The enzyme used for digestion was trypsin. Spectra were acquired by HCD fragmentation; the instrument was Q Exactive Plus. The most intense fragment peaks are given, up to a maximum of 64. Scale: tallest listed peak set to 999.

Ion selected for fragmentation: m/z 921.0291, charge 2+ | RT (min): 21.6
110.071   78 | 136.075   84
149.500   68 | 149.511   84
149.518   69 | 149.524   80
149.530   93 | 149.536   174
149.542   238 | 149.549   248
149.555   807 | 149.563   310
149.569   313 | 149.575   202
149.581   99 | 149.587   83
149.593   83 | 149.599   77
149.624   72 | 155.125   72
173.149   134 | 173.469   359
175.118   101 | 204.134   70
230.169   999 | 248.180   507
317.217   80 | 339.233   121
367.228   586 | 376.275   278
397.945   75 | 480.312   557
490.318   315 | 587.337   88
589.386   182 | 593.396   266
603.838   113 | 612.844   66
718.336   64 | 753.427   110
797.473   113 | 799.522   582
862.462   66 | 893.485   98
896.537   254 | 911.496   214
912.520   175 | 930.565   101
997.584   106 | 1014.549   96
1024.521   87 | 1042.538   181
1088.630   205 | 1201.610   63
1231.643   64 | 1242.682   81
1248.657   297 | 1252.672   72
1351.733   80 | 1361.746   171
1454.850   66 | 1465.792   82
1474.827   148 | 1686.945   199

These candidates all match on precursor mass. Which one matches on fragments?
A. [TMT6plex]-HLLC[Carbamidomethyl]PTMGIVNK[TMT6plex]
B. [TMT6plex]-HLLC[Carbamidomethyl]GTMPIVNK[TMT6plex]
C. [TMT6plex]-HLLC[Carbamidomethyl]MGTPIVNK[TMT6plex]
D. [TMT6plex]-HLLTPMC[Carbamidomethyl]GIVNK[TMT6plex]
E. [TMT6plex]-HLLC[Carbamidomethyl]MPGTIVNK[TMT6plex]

[TMT6plex]-HLLC[Carbamidomethyl]GTMPIVNK[TMT6plex], listed as B. Totals of matched b and y ions: 14 for A, 18 for B, 16 for C, 12 for D and 14 for E.

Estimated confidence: very strong
What each peak is:
- 376.275: y1
- 490.318: y2
- 589.386: y3
- 799.522: y5
- 930.565: y6
- 1088.630: y8
- 1248.657: y9
- 1361.746: y10
- 1474.827: y11
- 367.228: b1
- 480.312: b2
- 593.396: b3
- 753.427: b4
- 911.496: b6
- 1042.538: b7
- 1252.672: b9
- 1351.733: b10
- 1465.792: b11
- 1231.643: y9-NH3
- 893.485: b6-H2O
- 1024.521: b7-H2O
- 339.233: a1
- 912.520: parent-NH3^2
- 110.071: imm H
- 230.169: cleaved tag